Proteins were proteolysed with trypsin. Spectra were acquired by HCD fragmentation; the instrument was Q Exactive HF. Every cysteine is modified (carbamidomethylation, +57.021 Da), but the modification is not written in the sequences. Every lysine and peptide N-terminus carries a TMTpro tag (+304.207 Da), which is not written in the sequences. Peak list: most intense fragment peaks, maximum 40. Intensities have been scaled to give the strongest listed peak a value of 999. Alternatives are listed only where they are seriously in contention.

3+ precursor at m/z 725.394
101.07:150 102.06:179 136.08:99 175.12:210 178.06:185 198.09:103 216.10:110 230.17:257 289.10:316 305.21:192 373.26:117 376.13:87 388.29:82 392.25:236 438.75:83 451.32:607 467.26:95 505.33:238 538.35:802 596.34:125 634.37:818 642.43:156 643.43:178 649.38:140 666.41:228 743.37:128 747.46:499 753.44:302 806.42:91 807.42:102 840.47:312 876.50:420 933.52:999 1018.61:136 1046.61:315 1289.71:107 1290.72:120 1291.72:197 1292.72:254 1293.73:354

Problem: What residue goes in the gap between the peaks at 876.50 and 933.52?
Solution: The observed gap, 57.02, agrees with the residue mass of glycine (G), 57.02.

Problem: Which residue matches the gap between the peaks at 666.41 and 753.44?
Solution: Observed 87.03, residue mass 87.03, matched to serine (S).

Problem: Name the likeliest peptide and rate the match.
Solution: SIELEGLCQSSQSK
Certainty: 0.99
Alternative assignments: -

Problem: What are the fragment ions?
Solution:
b6 933.52
b3 634.37
y2 538.35
y1 451.32
b4 747.46
b5 876.50
internal CQ 289.10
b7 1046.61
y5 840.47
y4 753.44
b2 505.33
b1 392.25
y3 666.41
cleaved tag 305.21
immonium E 102.06
immonium Q 101.07
y3-NH3 649.38
a7 1018.61
internal QS 216.10
internal QS-H2O 198.09
internal CQS 376.13